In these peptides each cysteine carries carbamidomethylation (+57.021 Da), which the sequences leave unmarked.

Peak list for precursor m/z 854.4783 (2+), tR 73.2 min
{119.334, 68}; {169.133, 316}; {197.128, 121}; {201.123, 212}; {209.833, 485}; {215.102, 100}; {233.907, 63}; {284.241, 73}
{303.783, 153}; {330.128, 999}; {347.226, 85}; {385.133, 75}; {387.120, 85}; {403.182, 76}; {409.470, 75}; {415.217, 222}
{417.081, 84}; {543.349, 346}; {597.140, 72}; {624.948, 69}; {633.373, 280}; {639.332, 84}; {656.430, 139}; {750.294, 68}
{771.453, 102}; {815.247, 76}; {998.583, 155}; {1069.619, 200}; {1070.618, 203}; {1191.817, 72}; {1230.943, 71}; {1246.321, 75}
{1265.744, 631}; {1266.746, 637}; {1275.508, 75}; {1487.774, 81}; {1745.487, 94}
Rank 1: VDDIPVANLDLPVSLK - 99%
Elemental formula: C77H130N18O25; Theoretical neutral mass: 1706.9455 Da; Precursor error: -2.0 ppm; Matched intensity: 68%; Residues the ladder does not order: V1-D2, P5-V6, N8-L9, P12-V13, S14-K16
Fragment ions:
m/z 347.226: y3
m/z 543.349: y5
m/z 656.430: y6
m/z 771.453: y7
m/z 998.583: y9
m/z 1069.619: y10
m/z 1265.744: y12
m/z 633.373: y12++
m/z 215.102: b2
m/z 330.128: b3
m/z 639.332: b6
m/z 169.133: int(PV-CO)
m/z 197.128: int(PV)
m/z 201.123: int(SL)
m/z 1070.618: y10 iso1
m/z 1266.746: y12 iso1

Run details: The origin of the sample is Actinia fragacea. Sample conditions: extract: SDT buffer protein extract, trypsin digest. Digestion: trypsin. The measurements used Q Exactive HF as the mass spectrometer and HCD for fragmentation.